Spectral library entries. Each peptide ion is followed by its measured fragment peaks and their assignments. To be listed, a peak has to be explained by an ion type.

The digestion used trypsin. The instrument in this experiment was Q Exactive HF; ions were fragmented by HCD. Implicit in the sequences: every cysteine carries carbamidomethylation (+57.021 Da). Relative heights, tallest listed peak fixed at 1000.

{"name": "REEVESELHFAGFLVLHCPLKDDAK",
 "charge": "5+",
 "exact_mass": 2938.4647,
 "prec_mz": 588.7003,
 "mzs": [972.463,946.467,944.468,915.978,872.941,872.439,859.377,842.444,822.904,814.393,809.406,806.929,786.436,766.361,718.687,705.385,704.886,692.828,664.318,648.343,643.305,628.799,598.808,576.298,555.265,542.267,514.262,473.736,448.204,432.564,415.193,411.182,350.218,333.177,298.097,261.159,251.150,233.165,218.150,201.123,200.139],
 "intensities": [255,338,57,65,210,147,224,71,574,61,115,68,394,953,95,122,111,1000,225,657,153,257,756,98,358,610,287,67,105,94,326,136,67,99,157,62,280,79,776,76,85],
 "ann": ["b8","y8","a8","y16²⁺","b15²⁺ M+1","b15²⁺","b7","y15²⁺","b14²⁺","b14-NH3²⁺","y21³⁺","y14²⁺","y7","b13²⁺","b18³⁺","y12²⁺ M+1","y12²⁺","b12²⁺","b11²⁺","y11²⁺","b5","b10²⁺","y10²⁺","y5","b9²⁺","y9²⁺","b4","y8²⁺","y4","y11³⁺","b3","int(LHC)","int(VLH)","y3","int(HC)","int(FL)","int(LH)","int(FL-CO)","y2","y2-NH3","y2-H2O"]}
Estimated probability: 99%